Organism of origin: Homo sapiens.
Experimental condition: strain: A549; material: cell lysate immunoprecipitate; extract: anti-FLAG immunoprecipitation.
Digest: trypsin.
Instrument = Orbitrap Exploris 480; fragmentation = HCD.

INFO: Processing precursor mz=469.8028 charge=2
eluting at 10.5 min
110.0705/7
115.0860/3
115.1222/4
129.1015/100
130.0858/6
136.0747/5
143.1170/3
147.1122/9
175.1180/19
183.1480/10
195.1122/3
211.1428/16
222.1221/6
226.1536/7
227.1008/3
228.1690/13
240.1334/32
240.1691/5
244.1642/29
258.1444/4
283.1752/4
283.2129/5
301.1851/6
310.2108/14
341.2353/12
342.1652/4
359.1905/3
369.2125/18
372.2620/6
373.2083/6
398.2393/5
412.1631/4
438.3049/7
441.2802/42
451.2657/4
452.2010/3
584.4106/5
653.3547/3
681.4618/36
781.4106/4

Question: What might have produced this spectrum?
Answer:
#1 EKPIVKPK, probability 98%

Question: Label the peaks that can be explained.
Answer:
129.1015	y1-H2O
681.4618	y6
240.1334	b2-H2O
244.1642	y2
310.2108	int PIV
341.2353	y6++
147.1122	y1
226.1536	y2-H2O
438.3049	int KPIV
372.2620	y3
130.0858	y1-NH3
584.4106	y5
258.1444	b2

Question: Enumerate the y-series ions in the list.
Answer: y1, y2, y3, y5 and y6.

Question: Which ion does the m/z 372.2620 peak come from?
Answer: Ion y3 is the peak at m/z 372.2620: the last 3 residues (KPK), charge 1+.

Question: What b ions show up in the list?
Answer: b2.